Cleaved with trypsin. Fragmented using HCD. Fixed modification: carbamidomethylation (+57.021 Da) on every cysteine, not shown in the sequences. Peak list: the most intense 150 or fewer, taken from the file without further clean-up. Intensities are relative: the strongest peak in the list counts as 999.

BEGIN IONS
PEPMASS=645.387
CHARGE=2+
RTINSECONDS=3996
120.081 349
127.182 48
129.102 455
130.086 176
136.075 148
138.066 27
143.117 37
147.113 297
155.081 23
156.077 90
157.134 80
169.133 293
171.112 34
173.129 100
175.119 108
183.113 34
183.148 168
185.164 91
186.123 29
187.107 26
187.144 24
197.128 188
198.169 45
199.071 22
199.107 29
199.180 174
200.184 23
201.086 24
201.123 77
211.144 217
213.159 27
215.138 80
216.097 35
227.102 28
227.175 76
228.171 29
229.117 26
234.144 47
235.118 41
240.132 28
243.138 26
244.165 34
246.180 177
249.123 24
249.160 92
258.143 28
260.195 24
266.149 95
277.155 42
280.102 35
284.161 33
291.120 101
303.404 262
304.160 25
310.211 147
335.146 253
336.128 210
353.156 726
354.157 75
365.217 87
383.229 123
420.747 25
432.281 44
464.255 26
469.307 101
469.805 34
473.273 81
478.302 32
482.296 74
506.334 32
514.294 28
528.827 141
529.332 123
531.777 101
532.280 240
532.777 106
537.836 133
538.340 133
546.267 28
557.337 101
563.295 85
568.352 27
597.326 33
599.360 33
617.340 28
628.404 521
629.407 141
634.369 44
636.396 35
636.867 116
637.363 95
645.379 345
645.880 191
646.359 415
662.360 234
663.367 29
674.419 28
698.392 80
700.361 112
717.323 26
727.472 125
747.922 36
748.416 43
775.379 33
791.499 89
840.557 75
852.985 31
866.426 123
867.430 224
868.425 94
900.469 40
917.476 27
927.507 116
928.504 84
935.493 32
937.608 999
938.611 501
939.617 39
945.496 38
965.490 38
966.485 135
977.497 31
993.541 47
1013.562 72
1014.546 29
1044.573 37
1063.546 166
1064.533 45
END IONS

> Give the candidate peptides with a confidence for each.
TNHPLVPVSVVK (99%)

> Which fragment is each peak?
129.102 -> y1-H2O | 130.086 -> y1-NH3 | 147.113 -> y1 | 169.133 -> int(VP-CO) | 183.148 -> int(PL-CO) | 185.164 -> int(LV-CO) | 187.107 -> int(VS) | 197.128 -> int(VP) | 199.071 -> b2-NH3 | 211.144 -> int(PL) | 213.159 -> int(LV) | 216.097 -> b2 | 228.171 -> y2-H2O | 235.118 -> int(HP) | 246.180 -> y2 | 266.149 -> int(PVS-H2O) | 284.161 -> int(PVS) | 310.211 -> int(PLV) | 335.146 -> b3-H2O | 336.128 -> b3-NH3 | 353.156 -> b3 | 354.157 -> b3 isotope | 383.229 -> int(VPVS) | 432.281 -> y4 | 464.255 -> b9-H2O²⁺ | 469.307 -> y9²⁺ | 469.805 -> y9²⁺ isotope | 482.296 -> int(PVSVV) | 506.334 -> int(PLVPV) | 528.827 -> y10-H2O²⁺ | 529.332 -> y10-H2O²⁺ isotope | 537.836 -> y10²⁺ | 538.340 -> y10²⁺ isotope | 546.267 -> b5-NH3 | 563.295 -> b5 | 628.404 -> y6 | 629.407 -> y6 isotope | 634.369 -> a6 | 636.867 -> precursor-NH3²⁺ | 637.363 -> precursor-NH3²⁺ isotope | 645.379 -> precursor²⁺ | 645.880 -> precursor²⁺ isotope | 662.360 -> b6 | 663.367 -> b6 isotope | 727.472 -> y7 | 840.557 -> y8 | 927.507 -> b9-H2O | 928.504 -> b9-H2O isotope | 937.608 -> y9 | 938.611 -> y9 isotope | 939.617 -> y9 2nd isotope | 1044.573 -> b10

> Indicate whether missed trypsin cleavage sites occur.
Zero missed sites.